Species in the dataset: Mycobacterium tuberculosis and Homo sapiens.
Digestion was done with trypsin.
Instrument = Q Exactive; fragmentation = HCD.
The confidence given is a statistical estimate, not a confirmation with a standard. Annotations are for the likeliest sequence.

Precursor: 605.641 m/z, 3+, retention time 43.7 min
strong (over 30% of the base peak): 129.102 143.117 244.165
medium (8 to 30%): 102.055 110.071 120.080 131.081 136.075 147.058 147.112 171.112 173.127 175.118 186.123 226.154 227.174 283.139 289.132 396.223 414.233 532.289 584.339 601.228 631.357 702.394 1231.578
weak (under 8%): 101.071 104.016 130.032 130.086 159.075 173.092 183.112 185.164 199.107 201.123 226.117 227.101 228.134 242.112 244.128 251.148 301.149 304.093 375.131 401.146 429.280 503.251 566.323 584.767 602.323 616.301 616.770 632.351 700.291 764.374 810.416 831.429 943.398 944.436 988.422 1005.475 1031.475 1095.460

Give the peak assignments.
147.112 (y1 +K) | 244.165 (y2 +P) | 429.280 (y4 +GK) | 532.289 (y5 +C) | 631.357 (y6 +V) | 702.394 (y7 +A) | 831.429 (y8 +E) | 1005.475 (y9 +C(+71.04)) | 1231.578 (y11 +PE) | 171.112 (b2 +AV) | 228.134 (b3 +G) | 584.339 (b6 +DKL) | 129.102 (y1-H2O) | 130.086 (y1-NH3) | 226.154 (y2-H2O) | 566.323 (b6-H2O) | 143.117 (a2) | 289.132 (CGK internal) | 301.149 (GDK internal) | 375.131 (C(+71.04)EA internal) | 401.146 (PEC(+71.04) internal) | 414.233 (GDKL internal) | 601.228 (PEC(+71.04)EA internal) | 700.291 (PEC(+71.04)EAV internal) | 102.055 (Imm-E)

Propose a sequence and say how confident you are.
AVGDKLPEC(+71.04)EAVCGKPK, probable